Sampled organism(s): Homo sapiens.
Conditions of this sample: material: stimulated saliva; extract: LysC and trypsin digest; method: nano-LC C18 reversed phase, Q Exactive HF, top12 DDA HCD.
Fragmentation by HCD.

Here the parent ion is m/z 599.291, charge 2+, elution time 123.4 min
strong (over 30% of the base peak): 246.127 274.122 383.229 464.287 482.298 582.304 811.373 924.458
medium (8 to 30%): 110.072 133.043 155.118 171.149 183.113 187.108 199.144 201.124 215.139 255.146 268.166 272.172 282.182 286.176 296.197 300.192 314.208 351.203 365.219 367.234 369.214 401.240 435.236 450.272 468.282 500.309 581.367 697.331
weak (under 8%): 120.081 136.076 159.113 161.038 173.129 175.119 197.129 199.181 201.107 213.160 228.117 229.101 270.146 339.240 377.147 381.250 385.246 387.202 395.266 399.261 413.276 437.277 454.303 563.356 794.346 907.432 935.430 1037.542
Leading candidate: C(cam)LLNN(deam)FYPR (0.99)
Theoretical neutral mass: 1196.5648 Da
Explained intensity: 43%
Backbone bonds with an ion: 8 of 8
Precursor neutral mass: 1196.567 Da
Stretches of unproven order: none
Annotated peaks:
246.13  a2
924.46  y7
811.37  y6
582.30  y4
274.12  b2
272.17  y2
697.33  y5
133.04  a1
255.15  y2-NH3
435.24  y3
120.08  F immonium
387.20  b3
175.12  y1
1037.54  y8
907.43  y7-NH3
136.08  Y immonium
794.35  y6-NH3
377.15  NN(deam)F internal